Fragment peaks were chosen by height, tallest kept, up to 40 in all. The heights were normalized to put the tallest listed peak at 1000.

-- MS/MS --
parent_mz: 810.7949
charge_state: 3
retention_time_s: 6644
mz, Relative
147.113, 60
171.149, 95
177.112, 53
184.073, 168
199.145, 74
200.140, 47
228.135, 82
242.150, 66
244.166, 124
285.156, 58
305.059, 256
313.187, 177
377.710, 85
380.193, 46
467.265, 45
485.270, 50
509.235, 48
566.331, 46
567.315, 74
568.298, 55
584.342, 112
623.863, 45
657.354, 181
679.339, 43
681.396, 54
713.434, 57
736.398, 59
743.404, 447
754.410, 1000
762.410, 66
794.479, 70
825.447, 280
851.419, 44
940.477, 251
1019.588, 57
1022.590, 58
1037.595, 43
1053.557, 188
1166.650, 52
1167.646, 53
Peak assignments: 147.113 y1 +K, 657.354 y6, 754.410 y7 +P, 377.710 y7++, 825.447 y8 +A, 940.477 y9 +D, 1053.557 y10 +L, 1166.650 y11 +L, 199.145 b2 +VV, 313.187 b3 +N, 584.342 b6 +LGT, 681.396 b7 +P, 794.479 b8 +L, 1037.595 b11 +SVG, 485.270 y4-H2O, 736.398 y7-H2O, 566.331 b6-H2O, 567.315 b6-NH3, 1019.588 b11-H2O, 171.149 a2, 200.140 NL-CO internal, 228.135 NL internal, 242.150 QL internal, 285.156 NLG internal, 380.193 PPGQ internal, 509.235 PPGQE internal, 1167.646 y11 isotope
First choice: VVNLGTPLSVGVQLLDAPPGQEVK [very high, 99%]
PTMs: none
Elemental formula: C109H184N28O34
Calculated monoisotopic mass: 2429.3530 Da
Share of listed intensity explained: 70%
Backbone bonds with an ion: 13 of 23
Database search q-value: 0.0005
Precursor neutral mass: 2429.363 Da
Residues the ladder does not order: L4-T6, S9-G11, V12-Q13, P19-V23

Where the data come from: Taxonomy: Mus musculus. Sample details: material: cerebrospinal fluid. The proteins underwent trypsin digestion. Setup: Q Exactive HF, HCD.